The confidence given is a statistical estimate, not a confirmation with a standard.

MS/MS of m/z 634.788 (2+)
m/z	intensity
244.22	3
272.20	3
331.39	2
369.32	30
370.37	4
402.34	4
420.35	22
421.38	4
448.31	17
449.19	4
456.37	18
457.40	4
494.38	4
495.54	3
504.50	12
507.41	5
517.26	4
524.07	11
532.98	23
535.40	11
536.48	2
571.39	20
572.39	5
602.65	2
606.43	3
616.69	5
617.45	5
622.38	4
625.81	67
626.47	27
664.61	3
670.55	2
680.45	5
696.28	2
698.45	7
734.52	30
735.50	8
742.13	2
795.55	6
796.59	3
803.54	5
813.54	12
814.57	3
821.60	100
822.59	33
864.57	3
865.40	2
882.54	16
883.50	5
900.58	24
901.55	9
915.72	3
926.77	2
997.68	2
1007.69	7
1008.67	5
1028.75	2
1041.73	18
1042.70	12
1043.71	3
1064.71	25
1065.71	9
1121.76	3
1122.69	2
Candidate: GFGWSYDSPPR
Est. probability: 99%
Mods: none
Monoisotopic mass: 1267.5622 Da
Matched intensity: 82%
Bonds covered: 8 of 10
Stretches of unproven order: G1-F2, P10-R11
What each peak is:
* 821.60 = y(7)
* 625.81 = parent-H2O^2
* 822.59 = y(7) M+1
* 369.32 = y(3)
* 734.52 = y(6)
* 1064.71 = y(9)
* 900.58 = b(8)
* 532.98 = y(9)^2
* 420.35 = a(4)
* 571.39 = y(5)
* 456.37 = y(4)
* 448.31 = b(4)
* 882.54 = b(8)-H2O
* 504.50 = y(8)^2
* 813.54 = b(7)
* 535.40 = b(5)
* 524.07 = y(9)-H2O^2
* 901.55 = b(8) M+1
* 1065.71 = y(9) M+1
* 735.50 = y(6) M+1
* 698.45 = b(6)
* 1007.69 = y(8)
* 795.55 = b(7)-H2O
* 883.50 = b(8)-H2O M+1
* 803.54 = y(7)-H2O
* 1008.67 = y(8) M+1
* 680.45 = b(6)-H2O
* 572.39 = y(5) M+1
* 507.41 = a(5)
* 457.40 = y(4) M+1
* 449.19 = b(4) M+1
* 370.37 = y(3) M+1
* 517.26 = b(5)-H2O
* 244.22 = b(3)-H2O
* 814.57 = b(7) M+1
* 272.20 = y(2)
* 796.59 = b(7)-H2O M+1
* 997.68 = b(9)
* 536.48 = b(5) M+1

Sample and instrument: organism=Selaginella moellendorffii. Experimental condition: run type: fraction series; material: green tissue; extract: native protein extract, size exclusion chromatography; fraction: SEC fraction 23. The proteins were cleaved with trypsin. Mass spectrometer used: Orbitrap Fusion Lumos. The fragment scans are low resolution (about ±0.5 m/z).